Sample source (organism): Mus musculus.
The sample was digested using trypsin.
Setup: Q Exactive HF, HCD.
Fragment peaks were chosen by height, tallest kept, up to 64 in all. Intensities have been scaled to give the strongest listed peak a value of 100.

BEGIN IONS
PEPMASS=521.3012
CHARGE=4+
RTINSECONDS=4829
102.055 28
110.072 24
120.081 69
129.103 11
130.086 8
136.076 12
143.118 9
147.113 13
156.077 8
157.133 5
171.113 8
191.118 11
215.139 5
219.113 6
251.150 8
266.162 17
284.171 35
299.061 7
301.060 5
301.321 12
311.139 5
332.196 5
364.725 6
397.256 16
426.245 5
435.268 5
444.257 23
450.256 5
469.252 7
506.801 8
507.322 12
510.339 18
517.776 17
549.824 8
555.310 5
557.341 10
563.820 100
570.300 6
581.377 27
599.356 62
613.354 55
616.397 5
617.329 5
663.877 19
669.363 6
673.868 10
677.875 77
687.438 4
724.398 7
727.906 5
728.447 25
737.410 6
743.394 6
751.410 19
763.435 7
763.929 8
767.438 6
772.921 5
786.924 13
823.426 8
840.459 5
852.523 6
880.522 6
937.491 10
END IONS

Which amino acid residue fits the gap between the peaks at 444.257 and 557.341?
The residue matching the gap of 113.084 is leucine or isoleucine (L/I), residue mass 113.084.

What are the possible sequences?
1) RVTSIADRLNVEFALIHK: confident, 99%

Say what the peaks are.
* 147.113 = y1+ +K
* 284.171 = y2+ +H
* 397.256 = y3+ +I
* 510.339 = y4+ +L
* 581.377 = y5+ +A
* 728.447 = y6+ +F
* 364.725 = y6++
* 727.906 = y12++
* 763.435 = y13++ +A
* 444.257 = b4+
* 557.341 = b5+ +I
* 450.256 = b8++ +ADR
* 506.801 = b9++ +L
* 563.820 = b10++ +N
* 613.354 = b11++ +V
* 677.875 = b12++ +E
* 751.410 = b13++ +F
* 786.924 = b14++ +A
* 129.103 = y1-H2O+
* 130.086 = y1-NH3+
* 266.162 = y2-H2O+
* 840.459 = y7-NH3+
* 120.081 = b2-NH3++
* 426.245 = b4-H2O+
* 555.310 = b10-NH3++
* 669.363 = b12-NH3++
* 191.118 = int(FA-CO)
* 219.113 = int(FA)
* 251.150 = int(IH)
* 332.196 = int(FAL)
* 435.268 = int(ALIH)
* 102.055 = imm E
* 110.072 = imm H

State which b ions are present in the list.
b4, b5, b8, b9, b10, b11, b12, b13 and b14.

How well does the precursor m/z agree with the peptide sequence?
+0.5 ppm, based on a calculated m/z of 521.3009.

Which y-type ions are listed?
y1, y2, y3, y4, y5, y6, y12 and y13.